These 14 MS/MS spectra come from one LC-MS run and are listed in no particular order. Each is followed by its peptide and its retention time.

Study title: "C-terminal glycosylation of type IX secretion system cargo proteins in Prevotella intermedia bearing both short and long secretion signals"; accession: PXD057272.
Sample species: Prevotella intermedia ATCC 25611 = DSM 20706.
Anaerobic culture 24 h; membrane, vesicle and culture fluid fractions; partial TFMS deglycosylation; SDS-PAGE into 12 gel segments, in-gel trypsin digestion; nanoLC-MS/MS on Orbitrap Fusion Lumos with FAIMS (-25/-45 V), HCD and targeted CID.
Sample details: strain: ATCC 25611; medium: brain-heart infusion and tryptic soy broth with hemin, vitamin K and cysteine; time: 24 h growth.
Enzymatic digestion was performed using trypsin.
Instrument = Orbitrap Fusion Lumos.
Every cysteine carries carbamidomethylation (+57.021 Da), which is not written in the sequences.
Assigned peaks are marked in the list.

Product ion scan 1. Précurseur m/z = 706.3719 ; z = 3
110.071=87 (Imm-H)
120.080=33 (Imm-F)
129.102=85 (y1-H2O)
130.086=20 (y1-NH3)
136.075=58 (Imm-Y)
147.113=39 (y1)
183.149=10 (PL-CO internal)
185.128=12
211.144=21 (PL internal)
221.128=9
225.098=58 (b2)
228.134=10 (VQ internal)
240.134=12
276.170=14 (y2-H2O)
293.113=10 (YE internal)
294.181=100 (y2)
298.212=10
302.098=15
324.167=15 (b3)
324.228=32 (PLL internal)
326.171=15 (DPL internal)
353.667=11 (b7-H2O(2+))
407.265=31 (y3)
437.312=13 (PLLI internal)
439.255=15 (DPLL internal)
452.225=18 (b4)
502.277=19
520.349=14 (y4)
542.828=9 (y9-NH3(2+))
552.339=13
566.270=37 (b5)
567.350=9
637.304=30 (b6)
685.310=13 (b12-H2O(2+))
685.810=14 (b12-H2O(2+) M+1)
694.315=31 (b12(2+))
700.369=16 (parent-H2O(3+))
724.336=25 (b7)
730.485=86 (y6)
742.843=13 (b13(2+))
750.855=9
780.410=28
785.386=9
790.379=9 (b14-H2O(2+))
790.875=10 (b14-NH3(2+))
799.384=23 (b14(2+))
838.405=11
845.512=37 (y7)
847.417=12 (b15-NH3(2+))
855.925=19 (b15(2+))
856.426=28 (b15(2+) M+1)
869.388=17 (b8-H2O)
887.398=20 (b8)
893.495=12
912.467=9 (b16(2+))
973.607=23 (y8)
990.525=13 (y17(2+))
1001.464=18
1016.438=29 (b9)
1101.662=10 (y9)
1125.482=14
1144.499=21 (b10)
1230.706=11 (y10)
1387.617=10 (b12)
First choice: HSVQNASYEQKDPLLIFK - very strong, 99%
tR = 35.0 min

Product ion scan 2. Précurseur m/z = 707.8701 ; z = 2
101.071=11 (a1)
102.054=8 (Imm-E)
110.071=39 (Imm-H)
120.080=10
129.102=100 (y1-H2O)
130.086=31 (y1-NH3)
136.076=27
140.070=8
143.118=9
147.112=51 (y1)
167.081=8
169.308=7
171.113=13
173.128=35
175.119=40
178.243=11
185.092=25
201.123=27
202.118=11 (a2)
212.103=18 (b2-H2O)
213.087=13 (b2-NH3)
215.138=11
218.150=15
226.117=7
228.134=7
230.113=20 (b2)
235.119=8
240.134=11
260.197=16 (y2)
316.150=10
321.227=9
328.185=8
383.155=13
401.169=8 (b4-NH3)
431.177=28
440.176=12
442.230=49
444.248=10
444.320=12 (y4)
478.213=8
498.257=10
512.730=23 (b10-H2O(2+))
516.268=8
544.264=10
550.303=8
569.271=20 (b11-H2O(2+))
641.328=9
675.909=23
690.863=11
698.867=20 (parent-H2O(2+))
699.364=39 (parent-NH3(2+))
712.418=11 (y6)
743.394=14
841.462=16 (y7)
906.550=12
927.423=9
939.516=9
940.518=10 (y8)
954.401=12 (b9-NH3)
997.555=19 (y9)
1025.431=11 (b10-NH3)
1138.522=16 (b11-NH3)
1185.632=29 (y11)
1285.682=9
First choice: QTSTGVEHMALIK - very strong, 99%
tR = 28.7 min

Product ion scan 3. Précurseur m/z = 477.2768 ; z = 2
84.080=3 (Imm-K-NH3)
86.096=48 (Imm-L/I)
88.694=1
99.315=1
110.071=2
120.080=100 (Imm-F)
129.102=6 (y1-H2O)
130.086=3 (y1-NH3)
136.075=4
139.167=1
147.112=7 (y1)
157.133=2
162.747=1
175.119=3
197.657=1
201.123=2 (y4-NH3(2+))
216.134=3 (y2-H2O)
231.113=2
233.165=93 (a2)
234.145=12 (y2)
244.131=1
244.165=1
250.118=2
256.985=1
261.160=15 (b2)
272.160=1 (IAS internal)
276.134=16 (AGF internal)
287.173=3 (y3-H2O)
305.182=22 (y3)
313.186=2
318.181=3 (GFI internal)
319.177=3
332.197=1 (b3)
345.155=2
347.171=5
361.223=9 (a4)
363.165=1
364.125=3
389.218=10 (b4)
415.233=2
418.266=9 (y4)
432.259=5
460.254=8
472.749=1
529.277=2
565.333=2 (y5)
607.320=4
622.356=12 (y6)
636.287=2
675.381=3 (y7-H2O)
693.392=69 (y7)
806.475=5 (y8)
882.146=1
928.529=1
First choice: FIAGFIASK - very strong, 99%
tR = 38.1 min

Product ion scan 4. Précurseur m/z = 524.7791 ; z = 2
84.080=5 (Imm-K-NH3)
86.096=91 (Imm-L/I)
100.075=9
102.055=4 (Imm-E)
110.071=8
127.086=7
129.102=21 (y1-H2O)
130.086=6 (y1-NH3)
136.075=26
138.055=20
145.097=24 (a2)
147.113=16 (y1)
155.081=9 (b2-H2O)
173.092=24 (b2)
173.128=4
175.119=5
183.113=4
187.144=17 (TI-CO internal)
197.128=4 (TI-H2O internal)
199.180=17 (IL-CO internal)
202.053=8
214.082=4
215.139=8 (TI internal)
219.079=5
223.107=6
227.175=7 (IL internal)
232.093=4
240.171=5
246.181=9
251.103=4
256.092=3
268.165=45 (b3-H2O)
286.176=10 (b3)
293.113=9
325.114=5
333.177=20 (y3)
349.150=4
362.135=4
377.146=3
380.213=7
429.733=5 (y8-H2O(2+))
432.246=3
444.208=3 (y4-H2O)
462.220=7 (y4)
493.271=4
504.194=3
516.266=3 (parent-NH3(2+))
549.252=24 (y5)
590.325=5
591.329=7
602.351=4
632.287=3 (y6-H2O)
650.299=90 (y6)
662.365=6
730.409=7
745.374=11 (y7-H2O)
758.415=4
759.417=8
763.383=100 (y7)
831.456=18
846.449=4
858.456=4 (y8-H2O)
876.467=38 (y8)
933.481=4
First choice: ATILTSEGEK - very strong, 99%
Further peaks fit a co-eluting peptide: AM[+15.9949]TGAGLADVK/2 at m/z 525.27, with b2 219.08, y2 246.18, b4 377.15, y4 432.25, y6 602.35, y8 730.41, y9 831.46
tR = 24.8 min

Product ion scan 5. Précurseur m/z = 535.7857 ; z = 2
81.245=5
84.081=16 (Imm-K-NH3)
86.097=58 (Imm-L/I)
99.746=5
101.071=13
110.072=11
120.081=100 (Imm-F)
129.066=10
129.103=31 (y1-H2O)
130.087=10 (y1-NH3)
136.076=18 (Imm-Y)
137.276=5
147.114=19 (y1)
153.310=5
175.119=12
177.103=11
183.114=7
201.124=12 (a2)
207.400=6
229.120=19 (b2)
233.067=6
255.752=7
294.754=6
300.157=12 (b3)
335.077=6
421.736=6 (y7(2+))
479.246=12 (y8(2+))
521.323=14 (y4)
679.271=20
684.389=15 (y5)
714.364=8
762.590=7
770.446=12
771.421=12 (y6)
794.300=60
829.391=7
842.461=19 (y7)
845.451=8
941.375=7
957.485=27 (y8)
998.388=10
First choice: IDASYAFRK - very strong, 99%
tR = 26.5 min

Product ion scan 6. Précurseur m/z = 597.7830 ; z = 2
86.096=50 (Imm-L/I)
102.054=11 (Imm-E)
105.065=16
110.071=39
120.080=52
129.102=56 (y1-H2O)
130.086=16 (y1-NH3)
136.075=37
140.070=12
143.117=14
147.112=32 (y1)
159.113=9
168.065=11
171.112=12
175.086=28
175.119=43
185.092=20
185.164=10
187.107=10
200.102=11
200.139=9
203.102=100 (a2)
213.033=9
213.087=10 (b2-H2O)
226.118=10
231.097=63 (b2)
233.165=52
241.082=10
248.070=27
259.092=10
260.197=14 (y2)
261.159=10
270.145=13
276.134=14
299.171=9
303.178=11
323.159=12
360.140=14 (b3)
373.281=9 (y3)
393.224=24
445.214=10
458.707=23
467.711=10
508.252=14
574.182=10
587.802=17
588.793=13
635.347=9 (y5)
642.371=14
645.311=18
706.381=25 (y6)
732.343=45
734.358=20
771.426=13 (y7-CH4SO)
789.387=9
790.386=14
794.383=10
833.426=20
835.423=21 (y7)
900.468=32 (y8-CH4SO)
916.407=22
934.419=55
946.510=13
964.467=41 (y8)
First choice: TEEEAM[+15.9949]DIIK - very strong, 99%
tR = 27.9 min

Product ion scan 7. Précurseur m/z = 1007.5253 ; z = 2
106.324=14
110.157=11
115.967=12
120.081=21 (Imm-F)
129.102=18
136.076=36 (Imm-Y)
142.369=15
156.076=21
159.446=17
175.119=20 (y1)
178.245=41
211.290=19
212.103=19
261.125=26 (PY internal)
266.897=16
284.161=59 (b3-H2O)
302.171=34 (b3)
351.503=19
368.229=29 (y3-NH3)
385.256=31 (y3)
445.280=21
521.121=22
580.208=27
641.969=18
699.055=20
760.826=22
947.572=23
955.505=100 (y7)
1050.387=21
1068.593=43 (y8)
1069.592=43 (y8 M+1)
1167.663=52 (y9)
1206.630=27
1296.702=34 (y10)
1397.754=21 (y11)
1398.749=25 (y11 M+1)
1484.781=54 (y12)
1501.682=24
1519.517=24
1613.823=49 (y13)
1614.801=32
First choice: TSIVESTEVLPYYFPLR - very strong, 99%
tR = 54.3 min

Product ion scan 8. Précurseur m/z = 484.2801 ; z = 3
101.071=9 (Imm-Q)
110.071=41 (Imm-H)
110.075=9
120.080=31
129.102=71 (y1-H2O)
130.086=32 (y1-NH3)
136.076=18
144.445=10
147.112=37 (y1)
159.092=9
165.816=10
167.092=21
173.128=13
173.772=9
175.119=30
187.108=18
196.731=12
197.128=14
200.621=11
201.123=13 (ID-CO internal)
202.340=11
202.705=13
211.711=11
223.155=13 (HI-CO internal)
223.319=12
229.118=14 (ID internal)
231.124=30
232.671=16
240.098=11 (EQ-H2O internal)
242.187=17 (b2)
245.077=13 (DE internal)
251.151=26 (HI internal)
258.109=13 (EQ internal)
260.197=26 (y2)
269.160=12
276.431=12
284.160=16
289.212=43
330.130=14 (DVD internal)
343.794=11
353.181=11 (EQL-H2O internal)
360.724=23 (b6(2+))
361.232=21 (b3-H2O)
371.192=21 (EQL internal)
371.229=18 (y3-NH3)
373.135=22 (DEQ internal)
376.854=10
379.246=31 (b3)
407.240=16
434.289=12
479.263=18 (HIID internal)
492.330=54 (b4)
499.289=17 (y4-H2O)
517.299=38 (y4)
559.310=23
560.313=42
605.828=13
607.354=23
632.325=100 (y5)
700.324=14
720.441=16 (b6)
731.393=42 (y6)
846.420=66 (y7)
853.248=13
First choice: LKHIIDVDEQLK - very strong, 99%
tR = 29.3 min

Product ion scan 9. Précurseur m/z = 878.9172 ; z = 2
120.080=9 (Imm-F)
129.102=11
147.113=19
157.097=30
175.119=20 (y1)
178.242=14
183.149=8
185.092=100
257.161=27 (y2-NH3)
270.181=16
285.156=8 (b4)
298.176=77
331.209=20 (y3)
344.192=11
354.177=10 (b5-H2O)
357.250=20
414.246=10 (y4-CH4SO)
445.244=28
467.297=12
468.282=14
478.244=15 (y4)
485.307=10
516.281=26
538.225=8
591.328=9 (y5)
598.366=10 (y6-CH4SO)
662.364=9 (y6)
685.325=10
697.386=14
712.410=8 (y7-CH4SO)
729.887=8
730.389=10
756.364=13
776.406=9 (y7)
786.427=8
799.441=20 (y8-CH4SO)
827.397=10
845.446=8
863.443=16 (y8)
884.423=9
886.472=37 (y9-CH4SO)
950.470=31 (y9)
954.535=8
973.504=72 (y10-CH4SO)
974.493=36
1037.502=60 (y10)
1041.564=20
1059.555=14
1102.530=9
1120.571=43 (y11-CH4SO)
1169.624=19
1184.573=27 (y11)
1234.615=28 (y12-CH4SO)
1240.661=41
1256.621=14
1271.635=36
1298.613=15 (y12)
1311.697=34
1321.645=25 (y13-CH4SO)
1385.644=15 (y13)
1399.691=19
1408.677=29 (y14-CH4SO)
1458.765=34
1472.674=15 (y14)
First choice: GGGLSSNFSSSNAIM[+15.9949]GVR - very strong, 99%
tR = 34.4 min

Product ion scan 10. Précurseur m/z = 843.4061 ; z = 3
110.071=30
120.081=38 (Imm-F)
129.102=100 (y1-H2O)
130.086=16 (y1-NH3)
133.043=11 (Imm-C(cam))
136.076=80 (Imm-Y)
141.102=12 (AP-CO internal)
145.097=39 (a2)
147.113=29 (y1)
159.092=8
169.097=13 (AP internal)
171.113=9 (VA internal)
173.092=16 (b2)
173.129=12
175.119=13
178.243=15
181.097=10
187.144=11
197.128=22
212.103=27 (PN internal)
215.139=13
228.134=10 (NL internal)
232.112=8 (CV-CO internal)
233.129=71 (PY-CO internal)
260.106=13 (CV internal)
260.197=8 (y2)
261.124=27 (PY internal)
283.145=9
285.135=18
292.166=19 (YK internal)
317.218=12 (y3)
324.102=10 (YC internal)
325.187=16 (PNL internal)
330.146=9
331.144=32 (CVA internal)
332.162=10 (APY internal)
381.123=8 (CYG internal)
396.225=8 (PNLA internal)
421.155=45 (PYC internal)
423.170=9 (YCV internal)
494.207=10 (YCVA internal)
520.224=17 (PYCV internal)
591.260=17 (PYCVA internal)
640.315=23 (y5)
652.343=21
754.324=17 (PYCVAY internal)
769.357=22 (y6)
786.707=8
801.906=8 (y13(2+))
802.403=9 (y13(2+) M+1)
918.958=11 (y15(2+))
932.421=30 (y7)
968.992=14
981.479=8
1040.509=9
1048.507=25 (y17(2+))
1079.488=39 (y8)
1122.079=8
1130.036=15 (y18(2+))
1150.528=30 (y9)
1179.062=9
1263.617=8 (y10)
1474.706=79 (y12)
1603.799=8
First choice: TAPYCVAYKPNLAFYECYGLK - very strong, 99%
tR = 44.1 min

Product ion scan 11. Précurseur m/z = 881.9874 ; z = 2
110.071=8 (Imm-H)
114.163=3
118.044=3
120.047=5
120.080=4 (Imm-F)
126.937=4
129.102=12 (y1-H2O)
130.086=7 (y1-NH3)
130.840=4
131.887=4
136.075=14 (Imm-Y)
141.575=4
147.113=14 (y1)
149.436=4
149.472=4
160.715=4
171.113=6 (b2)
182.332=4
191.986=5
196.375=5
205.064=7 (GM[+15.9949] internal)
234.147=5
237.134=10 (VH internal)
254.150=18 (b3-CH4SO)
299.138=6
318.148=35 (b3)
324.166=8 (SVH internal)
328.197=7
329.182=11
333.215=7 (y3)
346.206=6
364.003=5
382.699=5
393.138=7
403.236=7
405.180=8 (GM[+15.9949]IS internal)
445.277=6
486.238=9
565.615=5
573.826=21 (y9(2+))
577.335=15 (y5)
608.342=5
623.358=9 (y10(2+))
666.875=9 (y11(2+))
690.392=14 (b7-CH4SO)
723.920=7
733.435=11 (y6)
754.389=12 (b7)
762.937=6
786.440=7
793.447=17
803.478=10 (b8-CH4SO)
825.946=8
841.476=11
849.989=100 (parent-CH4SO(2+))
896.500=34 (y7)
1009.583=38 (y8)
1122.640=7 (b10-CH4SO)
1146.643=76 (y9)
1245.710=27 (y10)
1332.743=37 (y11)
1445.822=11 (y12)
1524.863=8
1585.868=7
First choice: IGM[+15.9949]ISVHLYRPFSVK - very strong, 99%
tR = 36.5 min

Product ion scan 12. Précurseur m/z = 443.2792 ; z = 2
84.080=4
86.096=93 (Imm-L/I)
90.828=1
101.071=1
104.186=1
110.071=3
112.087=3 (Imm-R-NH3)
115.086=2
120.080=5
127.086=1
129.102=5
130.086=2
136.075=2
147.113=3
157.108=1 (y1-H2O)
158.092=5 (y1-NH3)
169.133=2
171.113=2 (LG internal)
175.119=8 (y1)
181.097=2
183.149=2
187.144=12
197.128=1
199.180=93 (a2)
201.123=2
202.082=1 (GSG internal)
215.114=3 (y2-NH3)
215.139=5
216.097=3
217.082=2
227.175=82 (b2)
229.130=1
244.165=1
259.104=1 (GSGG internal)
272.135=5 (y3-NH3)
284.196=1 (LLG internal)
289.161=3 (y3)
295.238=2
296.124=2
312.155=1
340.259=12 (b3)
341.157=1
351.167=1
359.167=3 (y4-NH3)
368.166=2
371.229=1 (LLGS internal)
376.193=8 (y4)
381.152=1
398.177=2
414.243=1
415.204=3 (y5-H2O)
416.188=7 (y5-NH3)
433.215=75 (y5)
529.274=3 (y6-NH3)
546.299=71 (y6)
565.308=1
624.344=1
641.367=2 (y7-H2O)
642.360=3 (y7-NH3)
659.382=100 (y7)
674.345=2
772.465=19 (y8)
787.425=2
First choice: ILLLGSGGR - very strong, 99%
tR = 35.2 min

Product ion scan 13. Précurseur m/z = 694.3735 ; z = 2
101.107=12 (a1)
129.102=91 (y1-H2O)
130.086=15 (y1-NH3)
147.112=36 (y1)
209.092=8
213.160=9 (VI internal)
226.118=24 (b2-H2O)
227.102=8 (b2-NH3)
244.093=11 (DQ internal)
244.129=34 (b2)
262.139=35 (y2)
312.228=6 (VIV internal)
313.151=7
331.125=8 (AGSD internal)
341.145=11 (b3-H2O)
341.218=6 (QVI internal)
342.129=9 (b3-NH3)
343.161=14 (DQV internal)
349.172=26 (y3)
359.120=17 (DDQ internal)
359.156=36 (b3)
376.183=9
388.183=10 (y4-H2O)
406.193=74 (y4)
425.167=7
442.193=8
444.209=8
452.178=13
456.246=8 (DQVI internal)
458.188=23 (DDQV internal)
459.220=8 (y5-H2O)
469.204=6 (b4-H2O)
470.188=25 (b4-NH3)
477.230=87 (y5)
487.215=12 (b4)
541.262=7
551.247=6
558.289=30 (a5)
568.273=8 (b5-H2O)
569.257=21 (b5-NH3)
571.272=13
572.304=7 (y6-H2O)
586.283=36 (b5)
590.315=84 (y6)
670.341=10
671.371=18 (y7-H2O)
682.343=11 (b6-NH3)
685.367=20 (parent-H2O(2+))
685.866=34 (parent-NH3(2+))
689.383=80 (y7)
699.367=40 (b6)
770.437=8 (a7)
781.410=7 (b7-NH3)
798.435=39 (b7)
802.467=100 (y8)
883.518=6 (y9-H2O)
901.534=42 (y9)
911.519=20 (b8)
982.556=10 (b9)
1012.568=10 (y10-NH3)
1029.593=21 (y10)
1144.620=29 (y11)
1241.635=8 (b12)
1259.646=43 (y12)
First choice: KDDQVIVLAGSDK - very strong, 99%
tR = 28.3 min

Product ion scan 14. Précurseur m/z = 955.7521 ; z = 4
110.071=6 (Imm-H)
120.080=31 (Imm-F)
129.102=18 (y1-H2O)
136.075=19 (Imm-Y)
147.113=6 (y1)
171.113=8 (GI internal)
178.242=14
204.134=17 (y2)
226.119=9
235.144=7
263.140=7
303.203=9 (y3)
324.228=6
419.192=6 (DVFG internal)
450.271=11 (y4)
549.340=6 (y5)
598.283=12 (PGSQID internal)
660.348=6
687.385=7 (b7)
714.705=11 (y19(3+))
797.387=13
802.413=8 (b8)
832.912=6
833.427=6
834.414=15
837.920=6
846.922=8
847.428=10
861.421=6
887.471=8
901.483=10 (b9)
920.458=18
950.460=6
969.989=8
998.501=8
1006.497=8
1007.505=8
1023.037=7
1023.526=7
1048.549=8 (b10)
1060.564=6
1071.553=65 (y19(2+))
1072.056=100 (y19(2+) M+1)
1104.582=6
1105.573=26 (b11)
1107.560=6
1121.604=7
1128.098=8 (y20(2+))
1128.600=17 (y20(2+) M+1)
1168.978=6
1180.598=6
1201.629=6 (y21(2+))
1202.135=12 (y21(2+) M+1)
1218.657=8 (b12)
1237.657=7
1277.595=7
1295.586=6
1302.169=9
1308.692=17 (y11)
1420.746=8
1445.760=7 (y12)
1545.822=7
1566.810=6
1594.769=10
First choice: TKGGMIVDVFGIEAFLPGSQIDVHPIRDYDVFVGK - very strong, 99%
tR = 55.8 min